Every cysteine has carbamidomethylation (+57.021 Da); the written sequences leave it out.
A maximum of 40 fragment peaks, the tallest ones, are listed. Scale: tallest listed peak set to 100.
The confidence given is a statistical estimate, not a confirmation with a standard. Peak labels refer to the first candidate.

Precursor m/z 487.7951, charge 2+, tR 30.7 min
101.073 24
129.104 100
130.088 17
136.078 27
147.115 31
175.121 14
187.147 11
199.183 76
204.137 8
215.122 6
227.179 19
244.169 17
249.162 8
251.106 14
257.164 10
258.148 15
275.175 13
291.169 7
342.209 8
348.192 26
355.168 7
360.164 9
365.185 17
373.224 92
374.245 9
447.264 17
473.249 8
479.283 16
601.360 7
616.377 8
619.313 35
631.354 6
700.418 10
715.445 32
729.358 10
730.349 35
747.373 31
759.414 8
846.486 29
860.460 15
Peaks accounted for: 147.115 [y1], 275.175 [y2], 374.245 [y3], 244.169 [y4 2+], 616.377 [y5], 715.445 [y6], 846.486 [y7], 700.418 [b6], 129.104 [y1-H2O], 130.088 [y1-NH3], 257.164 [y2-H2O], 258.148 [y2-NH3], 479.283 [precursor-NH3 2+], 342.209 [int. VEI], 360.164 [int. MVE], 473.249 [int. MVEI], 101.073 [Q immonium]
Assignment: KMVEIVQK (secure)
Chemical formula: C43H79N11O12S | Theoretical neutral mass: 973.5630 Da | Error: +12.9 ppm | Share of listed intensity explained: 42% | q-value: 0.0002 | Taxon: Carnobacterium maltaromaticum | Precursor neutral mass: 973.576 Da

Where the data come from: Sample details: material: bacterial cells; medium: meat simulation medium; time: exponential growth phase. The digesting enzyme was trypsin. Spectra were recorded on Q Exactive HF-X using HCD fragmentation.